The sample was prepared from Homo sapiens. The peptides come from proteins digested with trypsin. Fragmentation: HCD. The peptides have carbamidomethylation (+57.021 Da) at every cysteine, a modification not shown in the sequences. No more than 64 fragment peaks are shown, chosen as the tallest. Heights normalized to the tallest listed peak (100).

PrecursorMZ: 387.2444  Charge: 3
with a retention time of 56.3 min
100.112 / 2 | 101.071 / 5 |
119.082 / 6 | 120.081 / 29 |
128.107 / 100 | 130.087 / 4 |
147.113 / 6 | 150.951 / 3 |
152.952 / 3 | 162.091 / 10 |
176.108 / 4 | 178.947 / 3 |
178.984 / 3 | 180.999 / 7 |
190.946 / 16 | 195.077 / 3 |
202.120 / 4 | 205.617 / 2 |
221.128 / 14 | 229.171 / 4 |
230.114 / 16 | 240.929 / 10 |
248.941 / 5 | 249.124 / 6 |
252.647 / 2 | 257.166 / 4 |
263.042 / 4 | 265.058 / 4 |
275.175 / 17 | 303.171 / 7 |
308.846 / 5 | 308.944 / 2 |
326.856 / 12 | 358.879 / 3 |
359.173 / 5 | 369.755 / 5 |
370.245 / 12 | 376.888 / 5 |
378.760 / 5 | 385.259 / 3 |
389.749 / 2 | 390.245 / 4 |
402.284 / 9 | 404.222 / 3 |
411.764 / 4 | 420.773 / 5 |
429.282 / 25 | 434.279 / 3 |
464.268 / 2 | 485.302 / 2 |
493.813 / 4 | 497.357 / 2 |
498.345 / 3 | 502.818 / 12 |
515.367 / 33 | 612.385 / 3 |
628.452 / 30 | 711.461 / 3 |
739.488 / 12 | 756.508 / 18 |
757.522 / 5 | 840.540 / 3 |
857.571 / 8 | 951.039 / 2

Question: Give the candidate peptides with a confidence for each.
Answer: (+42.01)-LFTQILRVK (confidence 0.99)

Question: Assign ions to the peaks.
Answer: 128.107 [a1], 515.367 [y4], 628.452 [y5], 120.081 [imm F], 429.282 [y7(2+)], 756.508 [y6], 275.175 [a2], 230.114 [int. TQ], 221.128 [int. FT-28], 502.818 [y8(2+)], 739.488 [y6-17], 370.245 [y6-17(2+)], 402.284 [y3], 857.571 [y7], 303.171 [b2], 147.113 [y1], 249.124 [int. FT], 101.071 [imm Q], 378.760 [y6(2+)], 420.773 [y7-17(2+)], 493.813 [y8-18(2+)], 130.087 [y1-17], 202.120 [int. TQ-28], 840.540 [y7-17], 498.345 [y4-17], 404.222 [b3], 385.259 [y3-17], 497.357 [y4-18]

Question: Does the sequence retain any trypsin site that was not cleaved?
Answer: 1 in total, after R7.

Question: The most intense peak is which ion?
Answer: The peak at m/z 128.107 is the ion a1, which here means the first residue (L), charge 1+, minus CO.

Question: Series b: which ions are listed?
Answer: b2 and b3.